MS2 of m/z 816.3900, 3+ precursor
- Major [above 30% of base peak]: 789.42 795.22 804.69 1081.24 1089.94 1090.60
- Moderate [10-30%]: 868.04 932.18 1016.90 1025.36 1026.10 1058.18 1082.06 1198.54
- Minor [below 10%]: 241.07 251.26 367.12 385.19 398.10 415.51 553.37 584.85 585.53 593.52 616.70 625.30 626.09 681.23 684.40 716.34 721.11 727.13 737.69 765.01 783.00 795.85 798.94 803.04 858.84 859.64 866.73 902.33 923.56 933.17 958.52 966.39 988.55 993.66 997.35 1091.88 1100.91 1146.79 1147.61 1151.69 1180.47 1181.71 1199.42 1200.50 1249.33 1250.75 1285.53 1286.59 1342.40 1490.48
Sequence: [Acetyl]-LLEGEESRLESGM[Oxidation]QNMSIHTK (85%)
Molecular formula: C100H167N29O38S2
Precursor error: +0.5 ppm
Matched intensity: 32%
Backbone bonds with an ion: 11 of 20
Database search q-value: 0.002
From protein: Keratin, type II cytoskeletal 8 (KRT8, P05787)
Residues: 394-414
Taxon: Homo sapiens
Assigned peaks: y3 = 385.19; y5 = 585.53; y6 = 716.34; y8 = 958.52; y9++ = 553.37; y11++ = 625.30; y15++ = 868.04; y18++ = 1025.36; y19++ = 1089.94; y20++ = 1146.79; b10 = 1198.54; b11 = 1285.53; b16++ = 932.18; y3-H2O = 367.12; y19-H2O++ = 1081.24; b2-H2O = 251.26; y18-H2O++ or y18-NH3++ = 1016.90; b10 iso1 = 1199.42; b11 iso1 = 1286.59

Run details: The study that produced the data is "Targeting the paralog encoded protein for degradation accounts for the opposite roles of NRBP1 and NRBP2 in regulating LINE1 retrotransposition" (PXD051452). Biological source: Homo sapiens. Conditions of this sample: strain: MCF-7; material: cells; extract: immunoprecipitate, in-gel trypsin digest. The peptides result from digestion with trypsin. Fragment masses are of low resolution, good to about 0.5 m/z.